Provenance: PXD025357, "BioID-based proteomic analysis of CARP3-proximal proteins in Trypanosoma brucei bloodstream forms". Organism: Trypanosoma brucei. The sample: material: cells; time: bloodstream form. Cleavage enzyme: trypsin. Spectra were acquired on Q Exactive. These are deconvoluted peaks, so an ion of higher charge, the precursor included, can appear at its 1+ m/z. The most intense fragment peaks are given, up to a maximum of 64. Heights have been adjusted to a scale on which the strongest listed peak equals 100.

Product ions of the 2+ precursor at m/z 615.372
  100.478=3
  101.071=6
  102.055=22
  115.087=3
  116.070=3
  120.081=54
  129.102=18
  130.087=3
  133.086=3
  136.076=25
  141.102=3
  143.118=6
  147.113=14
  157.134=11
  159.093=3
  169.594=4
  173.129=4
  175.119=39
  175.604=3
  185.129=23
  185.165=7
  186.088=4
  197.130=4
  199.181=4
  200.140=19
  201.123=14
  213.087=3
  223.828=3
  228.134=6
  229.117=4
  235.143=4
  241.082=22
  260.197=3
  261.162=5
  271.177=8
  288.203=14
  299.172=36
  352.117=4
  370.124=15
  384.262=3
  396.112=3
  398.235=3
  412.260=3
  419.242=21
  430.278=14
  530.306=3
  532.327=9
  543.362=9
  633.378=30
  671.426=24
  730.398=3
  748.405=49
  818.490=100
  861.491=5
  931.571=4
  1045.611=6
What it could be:
- LANIFQIAALR (very high, 99%)
Modified residues: none | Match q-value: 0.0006 | From protein: Uncharacterized protein (Tb09.211.0890, Q38E67) | Residues: 155-165 | Neutral mass: 1228.729 Da | Order taken from the database: L1-A2
Marked peaks:
  100.478=3 <?>
  101.071=6 <immonium Q>
  102.055=22 <?>
  115.087=3 <?>
  116.070=3 <?>
  120.081=54 <immonium F>
  129.102=18 <?>
  130.087=3 <?>
  133.086=3 <?>
  136.076=25 <?>
  141.102=3 <?>
  143.118=6 <?>
  147.113=14 <?>
  157.134=11 <a2>
  159.093=3 <?>
  169.594=4 <?>
  173.129=4 <?>
  175.119=39 <y1>
  175.604=3 <?>
  185.129=23 <b2>
  185.165=7 <?>
  186.088=4 <int(AN)>
  197.130=4 <?>
  199.181=4 <?>
  200.140=19 <int(NI-CO)>
  201.123=14 <?>
  213.087=3 <?>
  223.828=3 <?>
  228.134=6 <int(NI)>
  229.117=4 <?>
  235.143=4 <?>
  241.082=22 <?>
  260.197=3 <?>
  261.162=5 <int(IF)>
  271.177=8 <a3>
  288.203=14 <y2>
  299.172=36 <b3>
  352.117=4 <?>
  370.124=15 <?>
  384.262=3 <a4>
  396.112=3 <?>
  398.235=3 <?>
  412.260=3 <b4>
  419.242=21 <?>
  430.278=14 <y4>
  530.306=3 <?>
  532.327=9 <?>
  543.362=9 <y5>
  633.378=30 <?>
  671.426=24 <y6>
  730.398=3 <?>
  748.405=49 <?>
  818.490=100 <y7>
  861.491=5 <?>
  931.571=4 <y8>
  1045.611=6 <y9>